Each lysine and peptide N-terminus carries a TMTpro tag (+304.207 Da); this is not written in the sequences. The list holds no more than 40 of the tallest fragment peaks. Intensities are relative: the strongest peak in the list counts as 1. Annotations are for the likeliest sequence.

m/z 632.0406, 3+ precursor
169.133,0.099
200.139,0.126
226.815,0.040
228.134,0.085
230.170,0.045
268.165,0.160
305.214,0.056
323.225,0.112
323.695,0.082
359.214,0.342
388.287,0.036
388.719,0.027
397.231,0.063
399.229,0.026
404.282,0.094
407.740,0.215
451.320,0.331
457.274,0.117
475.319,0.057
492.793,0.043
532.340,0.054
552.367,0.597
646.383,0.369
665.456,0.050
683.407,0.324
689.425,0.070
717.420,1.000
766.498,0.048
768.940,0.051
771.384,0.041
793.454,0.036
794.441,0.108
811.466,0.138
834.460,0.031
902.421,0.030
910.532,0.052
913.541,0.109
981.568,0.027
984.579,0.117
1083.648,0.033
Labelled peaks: 200.139 (internal VQ-CO); 228.134 (internal VQ); 268.165 (internal APV); 305.214 (cleaved tag); 397.231 (y4-H2O^2); 404.282 (b1); 451.320 (y1); 475.319 (b2); 532.340 (b3); 552.367 (y2); 646.383 (b4); 683.407 (y3); 689.425 (a5); 717.420 (b5); 793.454 (y4-H2O); 794.441 (y4-NH3); 811.466 (y4); 910.532 (y5); 913.541 (b7); 981.568 (y6); 984.579 (b8); 1083.648 (b9)
Possible identities:
1) VAGNAPVAVQMTK 99%
Modifications: only the fixed ones
Chemical formula: C71[13C]14H146N18[15N]4O23S
Calculated monoisotopic mass: 1893.1003 Da
Share of listed intensity explained: 74%
Cleavages seen: 11 of 12
Source protein: 3-hxdroxyacyl-CoA dehydrogenase (Bd2691, Q6MJS7)
Observed mass: 1893.100 Da

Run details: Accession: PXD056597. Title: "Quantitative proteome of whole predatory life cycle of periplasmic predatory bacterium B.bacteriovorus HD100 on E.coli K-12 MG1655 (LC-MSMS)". Material from Bdellovibrio bacteriovorus HD100 was analysed. The sample: strain: HD100 and K-12 MG1655; material: cell pellet; genotype: wild type; medium: Ca/HEPES buffer. The digestion used trypsin. MS used: Orbitrap Fusion Lumos.